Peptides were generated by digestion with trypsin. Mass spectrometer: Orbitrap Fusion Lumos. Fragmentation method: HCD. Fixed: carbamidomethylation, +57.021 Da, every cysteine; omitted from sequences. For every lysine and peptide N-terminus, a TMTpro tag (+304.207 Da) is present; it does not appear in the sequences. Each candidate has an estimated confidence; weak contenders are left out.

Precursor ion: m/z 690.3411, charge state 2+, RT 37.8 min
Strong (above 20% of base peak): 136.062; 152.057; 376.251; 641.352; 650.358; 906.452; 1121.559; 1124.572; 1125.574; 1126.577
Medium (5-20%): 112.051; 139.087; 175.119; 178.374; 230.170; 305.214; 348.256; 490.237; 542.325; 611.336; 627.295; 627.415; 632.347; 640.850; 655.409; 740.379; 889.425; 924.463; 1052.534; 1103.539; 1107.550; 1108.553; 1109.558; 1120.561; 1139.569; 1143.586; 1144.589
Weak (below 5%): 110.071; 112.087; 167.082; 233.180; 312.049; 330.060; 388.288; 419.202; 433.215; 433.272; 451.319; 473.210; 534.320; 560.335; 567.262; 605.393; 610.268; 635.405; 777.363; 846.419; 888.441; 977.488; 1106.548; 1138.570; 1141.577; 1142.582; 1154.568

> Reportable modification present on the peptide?
Affirmative: phosphorylation on S3.

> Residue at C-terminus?
Arginine, i.e. R.

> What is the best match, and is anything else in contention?
APS[Phospho]IHGGSGGR - secure, 99%

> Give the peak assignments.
{"prec-H3PO4^2": 641.352, "b1": 376.251, "y10-H3PO4": 906.452, "a1": 348.256, "tag ion": 305.214, "y6": 490.237, "y7": 627.295, "y8": 740.379, "y1": 175.119, "b3-H3PO4": 542.325, "b4-H3PO4": 655.409, "imm H": 110.071, "y7-NH3": 610.268, "y5": 433.215, "imm R-NH3": 112.087, "y6-NH3": 473.210}

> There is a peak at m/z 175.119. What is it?
The signal at m/z 175.119 corresponds to y1, namely the last residue (R), charge 1+.

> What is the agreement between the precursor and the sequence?
The deviation from the calculated m/z of 690.3412 is -0.2 ppm.

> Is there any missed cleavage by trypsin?
The peptide contains none.

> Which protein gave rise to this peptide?
Keratin, type I cytoskeletal 19 (Krt19, P19001), residues 33 to 43.